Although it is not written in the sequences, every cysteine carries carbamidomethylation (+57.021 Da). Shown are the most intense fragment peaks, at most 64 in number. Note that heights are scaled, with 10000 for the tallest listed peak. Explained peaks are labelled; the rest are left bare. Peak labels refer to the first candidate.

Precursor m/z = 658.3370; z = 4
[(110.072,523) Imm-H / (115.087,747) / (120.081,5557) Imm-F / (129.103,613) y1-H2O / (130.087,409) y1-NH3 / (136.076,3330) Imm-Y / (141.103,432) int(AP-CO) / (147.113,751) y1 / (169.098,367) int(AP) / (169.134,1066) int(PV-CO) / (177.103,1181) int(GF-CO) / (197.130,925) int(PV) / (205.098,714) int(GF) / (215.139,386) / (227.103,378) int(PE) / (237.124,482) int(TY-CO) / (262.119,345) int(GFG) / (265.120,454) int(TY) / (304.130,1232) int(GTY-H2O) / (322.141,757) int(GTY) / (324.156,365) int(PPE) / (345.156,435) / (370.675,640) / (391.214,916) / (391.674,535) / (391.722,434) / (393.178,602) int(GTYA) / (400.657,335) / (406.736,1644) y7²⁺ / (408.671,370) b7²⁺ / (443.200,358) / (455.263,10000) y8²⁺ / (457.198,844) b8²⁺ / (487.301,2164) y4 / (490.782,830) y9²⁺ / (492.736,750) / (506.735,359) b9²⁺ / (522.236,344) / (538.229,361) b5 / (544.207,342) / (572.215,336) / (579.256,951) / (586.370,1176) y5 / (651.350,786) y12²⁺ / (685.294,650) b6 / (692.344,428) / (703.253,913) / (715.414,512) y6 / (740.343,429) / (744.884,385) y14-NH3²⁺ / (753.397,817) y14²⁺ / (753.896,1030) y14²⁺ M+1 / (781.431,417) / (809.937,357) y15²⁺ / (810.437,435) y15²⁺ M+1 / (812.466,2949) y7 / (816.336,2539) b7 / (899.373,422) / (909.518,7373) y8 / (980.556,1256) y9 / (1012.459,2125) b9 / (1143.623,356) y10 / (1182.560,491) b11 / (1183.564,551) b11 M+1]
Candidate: LN(+0.98)DGHFMPVLGFGTYAPPEVPRSK - very high, 99%
Mass error: +7.2 ppm
Backbone bonds with an ion: 16 of 23
From protein: Aldo-keto reductase family 1 member C3 (AKR1C3, P42330)
Residues: 10-33
Species: Homo sapiens
Precursor neutral mass: 2629.319 Da

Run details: The sample originates from Homo sapiens. Cleavage enzyme: trypsin. Fragmentation: HCD.